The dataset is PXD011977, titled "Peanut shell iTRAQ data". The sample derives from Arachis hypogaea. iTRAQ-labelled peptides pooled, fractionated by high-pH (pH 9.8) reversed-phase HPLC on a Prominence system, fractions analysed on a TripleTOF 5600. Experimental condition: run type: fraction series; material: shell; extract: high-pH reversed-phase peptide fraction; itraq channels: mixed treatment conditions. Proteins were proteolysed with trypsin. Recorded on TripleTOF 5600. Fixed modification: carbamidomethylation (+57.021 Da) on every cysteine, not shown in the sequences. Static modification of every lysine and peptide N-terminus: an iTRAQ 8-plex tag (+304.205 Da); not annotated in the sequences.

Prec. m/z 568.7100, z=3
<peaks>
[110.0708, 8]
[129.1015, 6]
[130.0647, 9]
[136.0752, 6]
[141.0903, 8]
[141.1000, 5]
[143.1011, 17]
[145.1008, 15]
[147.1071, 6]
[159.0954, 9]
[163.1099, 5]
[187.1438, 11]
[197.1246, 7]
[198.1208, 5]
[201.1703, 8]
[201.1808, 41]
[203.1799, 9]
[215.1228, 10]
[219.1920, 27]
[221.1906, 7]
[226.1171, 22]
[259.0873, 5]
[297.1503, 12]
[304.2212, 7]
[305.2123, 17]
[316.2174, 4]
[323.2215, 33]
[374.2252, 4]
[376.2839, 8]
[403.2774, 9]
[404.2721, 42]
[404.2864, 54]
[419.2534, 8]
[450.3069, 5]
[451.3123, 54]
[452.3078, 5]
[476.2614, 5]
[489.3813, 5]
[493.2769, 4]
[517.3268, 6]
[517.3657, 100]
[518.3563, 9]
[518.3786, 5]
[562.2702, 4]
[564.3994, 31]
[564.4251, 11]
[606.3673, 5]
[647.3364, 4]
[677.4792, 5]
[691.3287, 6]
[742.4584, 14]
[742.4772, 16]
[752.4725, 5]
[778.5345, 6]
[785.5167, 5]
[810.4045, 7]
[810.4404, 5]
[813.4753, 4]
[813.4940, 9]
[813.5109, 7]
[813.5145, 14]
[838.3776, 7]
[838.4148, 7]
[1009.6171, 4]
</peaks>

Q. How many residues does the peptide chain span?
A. A total of 10 residues.

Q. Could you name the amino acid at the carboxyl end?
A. K (lysine).

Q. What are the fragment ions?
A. 451.31 [y_1], 564.40 [y_2], 677.48 [y_3], 778.53 [y_4], 404.29 [b_1], 517.37 [b_2], 742.48 [b_4], 813.51 [b_5], 1009.62 [b_7-18], 376.28 [a_1], 785.52 [a_5], 305.21 [whole tag]

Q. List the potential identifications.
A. VLPQALTLIK 99%

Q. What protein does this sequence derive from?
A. Cullin-associated NEDD8-dissociated protein 1 (Ahy_A01g000611, A0A445EL13), residues 728 to 737 (shared; other genes: 1).

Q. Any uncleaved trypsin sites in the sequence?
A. None present.

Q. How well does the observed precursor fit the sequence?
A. Against the calculated m/z of 568.7130, the error is -5.2 ppm.

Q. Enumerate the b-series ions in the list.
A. b1, b2, b4 and b5.